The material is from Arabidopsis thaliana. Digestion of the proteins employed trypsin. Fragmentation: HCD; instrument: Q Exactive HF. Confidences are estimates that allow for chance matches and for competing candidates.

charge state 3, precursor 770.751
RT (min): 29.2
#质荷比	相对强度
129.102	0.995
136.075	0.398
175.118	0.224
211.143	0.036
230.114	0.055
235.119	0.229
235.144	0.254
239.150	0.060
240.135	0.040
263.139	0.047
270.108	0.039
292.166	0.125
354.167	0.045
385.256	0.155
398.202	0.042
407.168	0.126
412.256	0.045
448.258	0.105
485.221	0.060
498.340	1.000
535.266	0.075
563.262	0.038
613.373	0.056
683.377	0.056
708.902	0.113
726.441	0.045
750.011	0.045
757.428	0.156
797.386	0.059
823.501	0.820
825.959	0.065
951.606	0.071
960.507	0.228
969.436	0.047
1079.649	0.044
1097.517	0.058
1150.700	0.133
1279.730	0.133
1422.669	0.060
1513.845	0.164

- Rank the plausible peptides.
  VYKGPDHPHEAQKPLDLPIR
How sure: 99%
Also possible: -

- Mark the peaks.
  175.118 (y1); 385.256 (y3); 498.340 (y4); 613.373 (y5); 726.441 (y6); 823.501 (y7); 412.256 (y7++); 951.606 (y8); 1079.649 (y9); 1150.700 (y10); 1279.730 (y11); 708.902 (y12++); 1513.845 (y13); 757.428 (y13++); 825.959 (y14++); 960.507 (y17++); 683.377 (y18+++); 263.139 (b2); 448.258 (b4); 797.386 (b7); 235.144 (a2); 211.143 (PL internal); 235.119 (HP internal); 270.108 (GPD internal); 292.166 (YK internal); 398.202 (KGPD internal); 407.168 (GPDH internal); 563.262 (PHEAQ internal); 136.075 (Imm-Y)